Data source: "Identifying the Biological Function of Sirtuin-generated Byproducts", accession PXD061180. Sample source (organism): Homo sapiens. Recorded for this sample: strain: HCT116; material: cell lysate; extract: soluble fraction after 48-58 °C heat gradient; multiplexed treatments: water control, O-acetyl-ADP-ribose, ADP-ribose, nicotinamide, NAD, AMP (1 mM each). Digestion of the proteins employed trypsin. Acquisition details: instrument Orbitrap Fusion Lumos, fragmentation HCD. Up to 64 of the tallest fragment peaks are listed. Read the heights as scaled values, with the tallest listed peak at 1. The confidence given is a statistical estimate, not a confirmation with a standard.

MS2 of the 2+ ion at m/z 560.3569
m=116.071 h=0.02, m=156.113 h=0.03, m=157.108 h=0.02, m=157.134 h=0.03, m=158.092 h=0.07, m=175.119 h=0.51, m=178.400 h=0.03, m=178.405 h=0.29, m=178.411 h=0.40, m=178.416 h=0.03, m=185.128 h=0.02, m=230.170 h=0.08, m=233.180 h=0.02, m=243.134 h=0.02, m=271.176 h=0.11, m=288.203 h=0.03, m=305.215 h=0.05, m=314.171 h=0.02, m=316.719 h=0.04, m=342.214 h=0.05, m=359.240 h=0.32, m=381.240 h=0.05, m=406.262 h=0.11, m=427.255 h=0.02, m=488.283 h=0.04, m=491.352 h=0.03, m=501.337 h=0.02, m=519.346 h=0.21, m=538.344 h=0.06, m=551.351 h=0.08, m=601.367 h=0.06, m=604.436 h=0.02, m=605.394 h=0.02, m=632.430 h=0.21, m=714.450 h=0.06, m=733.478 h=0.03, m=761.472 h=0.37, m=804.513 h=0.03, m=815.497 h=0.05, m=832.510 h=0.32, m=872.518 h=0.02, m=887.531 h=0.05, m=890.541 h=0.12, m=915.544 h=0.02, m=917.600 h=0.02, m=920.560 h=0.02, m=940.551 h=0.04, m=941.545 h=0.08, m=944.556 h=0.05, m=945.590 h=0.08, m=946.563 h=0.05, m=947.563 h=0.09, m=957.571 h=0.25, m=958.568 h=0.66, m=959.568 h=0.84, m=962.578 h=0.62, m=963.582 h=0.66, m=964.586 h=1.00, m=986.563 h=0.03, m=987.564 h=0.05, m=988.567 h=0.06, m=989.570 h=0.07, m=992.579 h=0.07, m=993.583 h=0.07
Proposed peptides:
1) (tmtpro)-TLLEALR (60%)
2) (tmtpro)-TLLELAR (5%)
3) (tmtpro)-TILELAR (5%)
4) something unlisted (30%)
Neutral mass: 1118.699 Da
Fragment assignments for the first candidate:
157.108  y1-H2O+
158.092  y1-NH3+
175.119  y1+
271.176  y2-NH3+
288.203  y2+
305.215  cleaved tag
314.171  LEA internal
342.214  y3-NH3+
359.240  y3+
406.262  b1+
427.255  LLEA internal
488.283  y4+
491.352  a2+
501.337  b2-H2O+
519.346  b2+
551.351  precursor-H2O++
601.367  y5+
604.436  a3+
632.430  b3+
714.450  y6+
733.478  a4+
761.472  b4+
804.513  a5+
832.510  b5+
917.600  a6+
945.590  b6+